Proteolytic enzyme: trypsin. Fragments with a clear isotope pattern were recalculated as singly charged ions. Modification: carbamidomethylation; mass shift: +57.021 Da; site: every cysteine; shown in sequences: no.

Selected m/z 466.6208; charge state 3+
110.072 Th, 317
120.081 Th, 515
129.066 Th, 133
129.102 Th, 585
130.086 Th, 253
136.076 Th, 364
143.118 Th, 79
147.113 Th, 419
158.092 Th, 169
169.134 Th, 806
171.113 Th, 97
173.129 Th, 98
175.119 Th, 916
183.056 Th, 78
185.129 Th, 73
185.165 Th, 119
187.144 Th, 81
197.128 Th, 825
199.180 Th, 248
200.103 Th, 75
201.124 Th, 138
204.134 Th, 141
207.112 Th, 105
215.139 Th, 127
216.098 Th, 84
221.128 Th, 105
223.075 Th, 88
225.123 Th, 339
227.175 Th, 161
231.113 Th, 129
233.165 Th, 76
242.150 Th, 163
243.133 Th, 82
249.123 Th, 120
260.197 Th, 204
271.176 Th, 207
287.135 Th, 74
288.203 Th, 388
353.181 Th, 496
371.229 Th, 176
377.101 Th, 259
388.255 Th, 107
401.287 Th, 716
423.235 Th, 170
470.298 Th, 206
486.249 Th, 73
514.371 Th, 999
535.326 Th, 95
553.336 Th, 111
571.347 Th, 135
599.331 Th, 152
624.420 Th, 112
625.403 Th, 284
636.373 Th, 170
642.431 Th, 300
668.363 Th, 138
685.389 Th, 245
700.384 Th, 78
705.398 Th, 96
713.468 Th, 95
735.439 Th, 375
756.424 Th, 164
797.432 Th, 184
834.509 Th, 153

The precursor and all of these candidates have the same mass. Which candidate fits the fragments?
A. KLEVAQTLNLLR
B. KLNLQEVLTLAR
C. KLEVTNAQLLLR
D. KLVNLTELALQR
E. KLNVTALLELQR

C, KLEVTNAQLLLR. Matching b and y ions: 6 for A, 1 for B, 11 for C, 1 for D and 1 for E.

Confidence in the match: 99%
Assignments:
- 514.371: y(4)
- 175.119: y(1)
- 401.287: y(3)
- 288.203: y(2)
- 642.431: y(5)
- 625.403: y(5)-NH3
- 685.389: b(6)
- 271.176: y(2)-NH3
- 470.298: b(4)
- 371.229: b(3)
- 158.092: y(1)-NH3
- 756.424: b(7)
- 668.363: b(6)-NH3
- 571.347: b(5)
- 553.336: b(5)-H2O
- 713.468: y(6)
- 287.135: internal TNA